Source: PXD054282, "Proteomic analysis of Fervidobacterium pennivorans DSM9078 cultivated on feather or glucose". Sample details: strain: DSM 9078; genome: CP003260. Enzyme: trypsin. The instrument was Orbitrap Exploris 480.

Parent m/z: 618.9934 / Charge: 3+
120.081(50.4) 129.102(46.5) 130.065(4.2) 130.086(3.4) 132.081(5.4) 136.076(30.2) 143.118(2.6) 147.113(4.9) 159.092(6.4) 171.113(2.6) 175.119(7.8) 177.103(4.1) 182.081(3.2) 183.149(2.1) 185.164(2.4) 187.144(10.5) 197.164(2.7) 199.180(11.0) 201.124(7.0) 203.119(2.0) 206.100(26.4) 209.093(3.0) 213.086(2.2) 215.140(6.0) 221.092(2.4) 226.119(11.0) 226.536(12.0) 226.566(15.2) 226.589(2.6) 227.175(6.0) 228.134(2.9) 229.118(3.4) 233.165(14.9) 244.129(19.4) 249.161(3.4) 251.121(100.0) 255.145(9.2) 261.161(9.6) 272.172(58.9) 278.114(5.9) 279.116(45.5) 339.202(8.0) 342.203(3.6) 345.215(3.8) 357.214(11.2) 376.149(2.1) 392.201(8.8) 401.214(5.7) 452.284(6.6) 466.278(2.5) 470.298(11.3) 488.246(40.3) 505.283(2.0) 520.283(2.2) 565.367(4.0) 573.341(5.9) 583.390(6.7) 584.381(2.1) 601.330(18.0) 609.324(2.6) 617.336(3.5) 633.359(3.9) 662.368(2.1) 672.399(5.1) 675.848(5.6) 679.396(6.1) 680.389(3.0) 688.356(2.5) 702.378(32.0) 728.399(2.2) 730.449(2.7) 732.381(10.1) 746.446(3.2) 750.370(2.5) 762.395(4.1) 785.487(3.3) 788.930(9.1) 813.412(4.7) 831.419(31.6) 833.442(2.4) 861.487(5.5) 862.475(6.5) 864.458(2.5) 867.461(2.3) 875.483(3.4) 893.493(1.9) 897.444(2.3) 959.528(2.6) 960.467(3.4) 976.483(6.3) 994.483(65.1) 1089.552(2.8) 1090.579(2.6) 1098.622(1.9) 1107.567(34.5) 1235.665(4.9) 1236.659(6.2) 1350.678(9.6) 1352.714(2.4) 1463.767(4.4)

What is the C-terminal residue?
R = arginine.

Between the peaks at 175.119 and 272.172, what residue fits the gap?
The peaks are 97.053 apart, matching proline (P) with residue mass 97.053.

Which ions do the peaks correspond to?
120.081 -> F immonium, 136.076 -> Y immonium, 175.119 -> y(1), 187.144 -> int. TI-CO, 199.180 -> int. IL-CO, 201.124 -> int. IS, 215.140 -> int. TI, 227.175 -> int. IL, 229.118 -> int. LD, 233.165 -> int. FI-CO, 244.129 -> int. DK, 251.121 -> a(2), 255.145 -> y(2)-NH3, 261.161 -> int. FI, 272.172 -> y(2), 279.116 -> b(2), 342.203 -> int. ILD, 357.214 -> int. LDK, 392.201 -> b(3), 401.214 -> y(3), 470.298 -> int. ILDK, 488.246 -> y(4), 505.283 -> b(4), 601.330 -> y(5), 609.324 -> y(10)-H2O 2+, 675.848 -> y(11) 2+, 702.378 -> y(6), 788.930 -> y(13) 2+, 813.412 -> y(7)-H2O, 831.419 -> y(7), 861.487 -> b(7), 862.475 -> y(14) 2+, 976.483 -> y(8)-H2O, 994.483 -> y(8), 1089.552 -> y(9)-H2O, 1107.567 -> y(9), 1235.665 -> y(10), 1236.659 -> y(10) M+1, 1350.678 -> y(11), 1463.767 -> y(12)

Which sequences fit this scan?
#1 MFILDKLYETISEPR (0.99)

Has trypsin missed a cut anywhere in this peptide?
1, located after K6.

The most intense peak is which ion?
The signal at m/z 251.121 corresponds to a(2), namely the first 2 residues (MF), charge 1+, minus CO.

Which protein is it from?
Polyribonucleotide nucleotidyltransferase (pnp, H9U9Z9), residues 536 to 550.

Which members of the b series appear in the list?
b2, b3, b4 and b7.